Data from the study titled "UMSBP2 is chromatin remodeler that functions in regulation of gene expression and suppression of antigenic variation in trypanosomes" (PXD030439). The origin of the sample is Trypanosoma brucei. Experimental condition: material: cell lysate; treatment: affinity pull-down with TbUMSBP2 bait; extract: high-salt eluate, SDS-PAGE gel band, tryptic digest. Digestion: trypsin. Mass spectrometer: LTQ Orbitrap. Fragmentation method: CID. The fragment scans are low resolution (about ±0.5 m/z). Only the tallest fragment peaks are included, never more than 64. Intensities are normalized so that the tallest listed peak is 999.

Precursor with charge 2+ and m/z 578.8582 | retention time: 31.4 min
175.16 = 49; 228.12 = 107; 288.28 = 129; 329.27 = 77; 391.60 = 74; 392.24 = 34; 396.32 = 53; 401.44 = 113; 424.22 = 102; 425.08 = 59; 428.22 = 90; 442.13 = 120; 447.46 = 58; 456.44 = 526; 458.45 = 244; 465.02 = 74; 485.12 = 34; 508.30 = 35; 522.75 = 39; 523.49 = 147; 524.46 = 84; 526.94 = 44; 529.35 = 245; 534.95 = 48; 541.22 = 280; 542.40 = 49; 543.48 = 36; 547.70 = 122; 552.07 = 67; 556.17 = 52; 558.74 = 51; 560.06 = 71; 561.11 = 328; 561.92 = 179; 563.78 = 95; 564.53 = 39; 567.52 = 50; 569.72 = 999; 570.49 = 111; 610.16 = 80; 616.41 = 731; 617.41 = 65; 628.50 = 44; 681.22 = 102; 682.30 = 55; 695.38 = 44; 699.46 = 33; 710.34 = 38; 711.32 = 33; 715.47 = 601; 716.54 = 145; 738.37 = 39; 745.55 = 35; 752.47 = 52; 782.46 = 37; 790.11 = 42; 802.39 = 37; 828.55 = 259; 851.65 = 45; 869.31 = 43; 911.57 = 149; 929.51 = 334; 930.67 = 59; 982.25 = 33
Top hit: INTLVSAGIIR (0.99)
Modifications: none
Formula: C51H93N15O15
Neutral mass: 1155.702 Da
Stretches of unproven order: I1-N2
Peak identities:
mz,ion
569.72,precursor-18^2
616.41,y6
715.47,y7
456.44,y9-18^2
929.51,y9
541.22,b5
828.55,y8
529.35,y5
458.45,y4
911.57,y9-18
523.49,b5-18
716.54,y7 13C
288.28,y2
442.13,b4
401.44,y3
228.12,b2
424.22,b4-18
329.27,b3
617.41,y6 13C
930.67,y9 13C
542.40,b5 13C
175.16,y1
851.65,b9-18
628.50,b6
738.37,b8-18
699.46,b7